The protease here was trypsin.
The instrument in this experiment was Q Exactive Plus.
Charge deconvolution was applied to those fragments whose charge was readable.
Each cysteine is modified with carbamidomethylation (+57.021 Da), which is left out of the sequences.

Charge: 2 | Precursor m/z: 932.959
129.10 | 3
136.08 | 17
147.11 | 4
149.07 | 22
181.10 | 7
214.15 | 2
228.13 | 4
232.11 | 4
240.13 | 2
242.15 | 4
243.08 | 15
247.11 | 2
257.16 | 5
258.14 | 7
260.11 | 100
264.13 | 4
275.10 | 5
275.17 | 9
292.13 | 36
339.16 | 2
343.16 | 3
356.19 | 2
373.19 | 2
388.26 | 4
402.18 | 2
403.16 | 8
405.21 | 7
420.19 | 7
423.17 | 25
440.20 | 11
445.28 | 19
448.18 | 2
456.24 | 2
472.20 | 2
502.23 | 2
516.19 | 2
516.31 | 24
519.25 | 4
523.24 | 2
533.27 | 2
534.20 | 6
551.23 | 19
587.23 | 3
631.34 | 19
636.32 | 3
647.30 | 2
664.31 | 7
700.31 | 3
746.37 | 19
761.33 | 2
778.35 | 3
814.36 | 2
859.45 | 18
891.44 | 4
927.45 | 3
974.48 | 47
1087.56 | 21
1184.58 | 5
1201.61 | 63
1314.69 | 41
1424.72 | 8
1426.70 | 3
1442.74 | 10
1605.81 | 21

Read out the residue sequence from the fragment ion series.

Since the precursor at m/z 932.959 has charge 2+, its neutral mass is 1863.903 Da.

Reading from the C-terminal end, the y series starts at water plus a proton (19.018):
y1 147.11: +128.09 = K
y2 275.17: +128.06 = Q
y3 388.26: +113.09 = L/I
y4 445.28: +57.02 = G
y5 516.31: +71.03 = A
y6 631.34: +115.03 = D
y7 746.37: +115.03 = D
y8 859.45: +113.08 = L/I
y9 974.48: +115.03 = D
y10 1087.56: +113.08 = L/I
y11 1201.61: +114.05 = N
y12 1314.69: +113.08 = L/I
y13 1442.74: +128.05 = Q
y14 1605.81: +163.07 = Y
Difference between MH+ and the last y ion: 259.10 = a gap that could be C(+57.02) + V, or M + Q

In the b series, reading runs from the N-terminus and begins at a proton (1.007):
b2 260.11: +259.10 = a gap that could be C(+57.02) + V, or M + Q
b3 423.17: +163.06 = Y
b4 551.23: +128.06 = Q
b5 664.31: +113.08 = L/I
b6 778.35: +114.04 = N
b7 891.44: +113.09 = L/I

That gives [gap 259.10]YQLNLDLDDAGLQK; these steps do not settle the rest. Any L could be I.

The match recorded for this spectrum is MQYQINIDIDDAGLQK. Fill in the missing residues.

Gap 259.10 -> MQ (259.099)
Total: 1863.904 Da calculated, 1863.903 Da from the precursor.

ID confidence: 0.99
Peaks accounted for: y1 147.11, y2 275.17, y3 388.26, y4 445.28, y5 516.31, y6 631.34, y7 746.37, y8 859.45, y9 974.48, y10 1087.56, y11 1201.61, y12 1314.69, y13 1442.74, y14 1605.81, b2 260.11, b3 423.17, b4 551.23, b5 664.31, b6 778.35, b7 891.44, y1-H2O 129.10, y2-H2O 257.16, y2-NH3 258.14, y11-NH3 1184.58, b2-NH3 243.08, b4-NH3 534.20, b6-NH3 761.33, a2 232.11, a4 523.24, a5 636.32, int. QI-CO 214.15, int. IN 228.13, int. QI 242.15, int. QY-CO 264.13, int. QY 292.13, int. NID 343.16, int. QIN 356.19, int. YQI 405.21, int. QYQ 420.19, int. INID 456.24, int. YQIN 519.25, int. QYQI 533.27, imm(Y) 136.08